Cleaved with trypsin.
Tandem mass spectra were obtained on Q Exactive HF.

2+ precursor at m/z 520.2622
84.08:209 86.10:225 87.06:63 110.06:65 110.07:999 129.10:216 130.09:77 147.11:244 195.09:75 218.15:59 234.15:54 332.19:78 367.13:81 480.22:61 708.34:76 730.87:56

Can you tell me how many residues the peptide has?
Number of residues: 10.

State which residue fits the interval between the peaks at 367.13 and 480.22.
Gap: 113.09 | Match: leucine or isoleucine (L/I) | Residue mass: 113.08

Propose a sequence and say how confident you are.
HGGDILDNAK
Confidence: confident
Other candidates: none

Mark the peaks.
110.07 Imm-H, 147.11 y1+, 86.10 Imm-L/I, 129.10 y1-H2O+, 84.08 Imm-K-NH3, 367.13 b4+, 332.19 y3+, 130.09 y1-NH3+, 708.34 b7+, 195.09 b2+, 87.06 Imm-N, 480.22 b5+, 218.15 y2+

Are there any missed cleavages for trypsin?
Zero missed sites.

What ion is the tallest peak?
The peak at m/z 110.07 comes from Imm-H, that is, the immonium ion of histidine.